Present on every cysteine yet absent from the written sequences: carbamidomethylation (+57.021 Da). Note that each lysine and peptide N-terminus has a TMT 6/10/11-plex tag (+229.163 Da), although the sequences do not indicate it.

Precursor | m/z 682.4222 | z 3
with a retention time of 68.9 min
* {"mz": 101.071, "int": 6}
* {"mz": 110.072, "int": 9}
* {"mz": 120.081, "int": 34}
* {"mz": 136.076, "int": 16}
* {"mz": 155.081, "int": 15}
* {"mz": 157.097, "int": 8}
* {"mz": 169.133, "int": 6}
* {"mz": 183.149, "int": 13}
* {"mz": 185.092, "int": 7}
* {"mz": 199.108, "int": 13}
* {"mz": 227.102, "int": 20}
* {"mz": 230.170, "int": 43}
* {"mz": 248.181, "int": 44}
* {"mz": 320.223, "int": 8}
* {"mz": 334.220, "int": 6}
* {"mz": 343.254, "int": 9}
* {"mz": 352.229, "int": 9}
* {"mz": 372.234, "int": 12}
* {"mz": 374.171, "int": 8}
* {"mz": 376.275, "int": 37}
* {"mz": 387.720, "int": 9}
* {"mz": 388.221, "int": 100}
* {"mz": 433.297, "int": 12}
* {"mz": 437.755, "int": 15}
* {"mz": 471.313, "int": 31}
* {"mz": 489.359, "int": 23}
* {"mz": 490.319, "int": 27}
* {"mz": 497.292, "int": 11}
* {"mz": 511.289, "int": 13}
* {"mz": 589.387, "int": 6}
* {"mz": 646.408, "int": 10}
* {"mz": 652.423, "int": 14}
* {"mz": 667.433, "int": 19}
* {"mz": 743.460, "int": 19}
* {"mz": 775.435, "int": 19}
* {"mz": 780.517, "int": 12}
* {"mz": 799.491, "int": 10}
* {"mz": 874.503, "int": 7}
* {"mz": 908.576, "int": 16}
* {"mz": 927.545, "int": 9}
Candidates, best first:
* LQPVLQPLPSPGVGGK	0.99
Chemical formula: C89[13C]8H163N21[15N]2O24
Mass error: -0.1 ppm
Share of listed intensity explained: 38%
Bond coverage: 12 of 15
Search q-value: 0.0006
Protein: Collagen alpha-3(VI) chain (COL6A3, P12111)
Position in protein: 1216-1231
Taxon: Homo sapiens
Neutral mass: 2044.245 Da
Assigned peaks:
m/z 101.071: imm Q
m/z 230.170: tag ion
m/z 343.254: b_1
m/z 372.234: y_6++
m/z 376.275: y_1
m/z 433.297: y_2
m/z 471.313: b_2
m/z 490.319: y_3
m/z 589.387: y_4
m/z 646.408: y_5
m/z 667.433: b_4
m/z 743.460: y_6
m/z 780.517: b_5
m/z 908.576: b_6
m/z 927.545: y_8

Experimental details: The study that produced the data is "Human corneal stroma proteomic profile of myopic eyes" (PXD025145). The origin of the sample is Homo sapiens. Cross-sectional case-control study comparing the corneal stroma proteome of eyes with low versus high myopia, using lenticules removed during small incision lenticule extraction surgery. Nine eyes per group were pooled into three mixtures per group, labelled with TMT and analysed together in one multiplex split into fractions; key proteins were validated by PRM. Sample details: run type: fraction series; material: corneal stroma tissue (surgical lenticule); clinical group: myopia; tmt channels: low myopia (3 pools) and high myopia (3 pools); fraction: fraction 14. Digestion protease: trypsin. For these measurements the instrument was Q Exactive and fragmentation was done by HCD.